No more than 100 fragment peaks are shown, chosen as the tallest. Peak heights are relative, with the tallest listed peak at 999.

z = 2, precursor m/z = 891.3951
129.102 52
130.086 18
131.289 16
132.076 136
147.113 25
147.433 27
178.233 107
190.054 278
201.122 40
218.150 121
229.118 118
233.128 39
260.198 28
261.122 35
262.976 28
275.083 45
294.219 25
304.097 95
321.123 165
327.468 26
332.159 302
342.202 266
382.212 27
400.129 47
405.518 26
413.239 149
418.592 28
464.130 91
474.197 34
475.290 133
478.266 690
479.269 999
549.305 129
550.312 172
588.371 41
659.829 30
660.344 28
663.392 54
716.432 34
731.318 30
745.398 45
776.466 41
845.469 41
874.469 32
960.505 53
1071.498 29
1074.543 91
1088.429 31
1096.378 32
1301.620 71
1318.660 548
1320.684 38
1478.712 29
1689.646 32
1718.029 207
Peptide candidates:
* (ac)-M(ox)NC(cam)PFNDEQLSQLK (prob. 0.99)
Elemental formula: C74H116N20O27S2; Calculated mass: 1780.7760 Da; Mass error: -0.2 ppm; Intensity explained: 29%; Bond coverage: 11 of 13; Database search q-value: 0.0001; Taxon: Trichoplusia ni; Measured neutral mass: 1780.776 Da
Assigned peaks: 147.113 (y1); 260.198 (y2); 475.290 (y4); 588.371 (y5); 716.432 (y6); 845.469 (y7); 960.505 (y8); 1074.543 (y9); 1318.660 (y11); 659.829 (y11^2); 1478.712 (y12); 190.054 (b1); 304.097 (b2); 464.130 (b3); 129.102 (y1-H2O); 130.086 (y1-NH3); 1301.620 (y11-NH3); 400.129 (b3-CH4SO); 474.197 (int. PFND)

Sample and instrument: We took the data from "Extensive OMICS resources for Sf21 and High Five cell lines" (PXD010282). Species listed for the study: Spodoptera frugiperda and Trichoplusia ni. Sample details: strain: High Five; material: cells; extract: tryptic peptides, high pH reversed-phase prefractionated; method: MaxQuant Andromeda peak list, HCD FTMS. The enzyme used for digestion was trypsin. Charge deconvolution was applied to those fragments whose charge was readable.